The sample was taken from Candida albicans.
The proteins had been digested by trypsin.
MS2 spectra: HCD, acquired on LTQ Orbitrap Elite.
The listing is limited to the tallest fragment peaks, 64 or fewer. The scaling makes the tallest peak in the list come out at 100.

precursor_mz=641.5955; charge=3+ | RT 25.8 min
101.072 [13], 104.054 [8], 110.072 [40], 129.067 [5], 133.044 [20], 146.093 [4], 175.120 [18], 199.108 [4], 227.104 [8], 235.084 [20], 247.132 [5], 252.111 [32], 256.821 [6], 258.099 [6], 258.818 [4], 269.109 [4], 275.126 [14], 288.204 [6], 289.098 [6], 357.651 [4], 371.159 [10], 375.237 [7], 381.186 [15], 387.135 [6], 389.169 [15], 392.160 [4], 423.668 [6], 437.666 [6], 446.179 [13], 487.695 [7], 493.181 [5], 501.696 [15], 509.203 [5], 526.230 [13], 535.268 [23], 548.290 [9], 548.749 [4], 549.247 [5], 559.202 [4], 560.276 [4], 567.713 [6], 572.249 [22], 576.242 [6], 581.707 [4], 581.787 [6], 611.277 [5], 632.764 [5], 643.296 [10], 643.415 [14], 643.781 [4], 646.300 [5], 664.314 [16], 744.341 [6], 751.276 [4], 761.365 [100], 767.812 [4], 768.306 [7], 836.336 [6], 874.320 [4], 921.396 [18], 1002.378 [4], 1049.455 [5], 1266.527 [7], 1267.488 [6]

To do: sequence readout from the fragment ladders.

The precursor appears at m/z 641.5955 with charge 3+; its neutral mass is 1921.765 Da.

Start at 19.018 (water plus a proton) and follow the y series from the C-terminus:
y1 175.120: +156.102 = R
y2 288.204: +113.084 = L/I
y3 375.237: +87.033 = S
y4 535.268: +160.031 = C(+57.02)
y5 664.314: +129.046 = E
y6 761.365: +97.051 = P
y7 921.396: +160.031 = C(+57.02)
y8 1049.455: +128.059 = Q
Gap between the last y ion and the whole peptide (MH+): 873.32 = a stretch that the mass alone does not identify

Start at 1.007 (a proton) and follow the b series from the N-terminus:
b2 252.111: +251.104 = tentatively H + N, order unknown
b3 389.169: +137.058 = H
b4 526.230: +137.061 = H
b ion 874.320: +348.090 = a stretch that the mass alone does not identify
b ion 1002.378: +128.058 = Q

So far the sequence reads [gap 251.104]HH[gap 348.090]QC[Carbamidomethyl]PEC[Carbamidomethyl]SLR, with masses in place of the unread parts. L stands for leucine or isoleucine, which have the same mass.

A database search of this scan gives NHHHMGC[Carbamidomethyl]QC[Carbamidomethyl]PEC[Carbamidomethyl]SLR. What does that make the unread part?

- NH: calculated 251.102, observed 251.104
- MGC[Carbamidomethyl]: calculated 348.093, observed 348.090
Its calculated mass is 1921.755 Da, and the precursor gives 1921.765.

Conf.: 99%
Fragment annotation: 175.120 (y1+) | 288.204 (y2+) | 375.237 (y3+) | 535.268 (y4+) | 664.314 (y5+) | 761.365 (y6+) | 381.186 (y6++) | 921.396 (y7+) | 1049.455 (y8+) | 767.812 (y12++) | 836.336 (y13++) | 252.111 (b2+) | 389.169 (b3+) | 526.230 (b4+) | 357.651 (b6++) | 874.320 (b7+) | 437.666 (b7++) | 1002.378 (b8+) | 501.696 (b8++) | 581.707 (b9++) | 646.300 (y5-H2O+) | 744.341 (y6-NH3+) | 235.084 (b2-NH3+) | 371.159 (b3-H2O+) | 509.203 (b4-NH3+) | 493.181 (b8-NH3++) | 199.108 (PE-CO internal) | 227.104 (PE internal) | 247.132 (HH-CO internal) | 269.109 (HM internal) | 275.126 (HH internal) | 289.098 (C[Carbamidomethyl]Q internal) | 387.135 (C[Carbamidomethyl]PE internal) | 101.072 (Q immonium) | 104.054 (M immonium) | 110.072 (H immonium) | 133.044 (C(cam) immonium)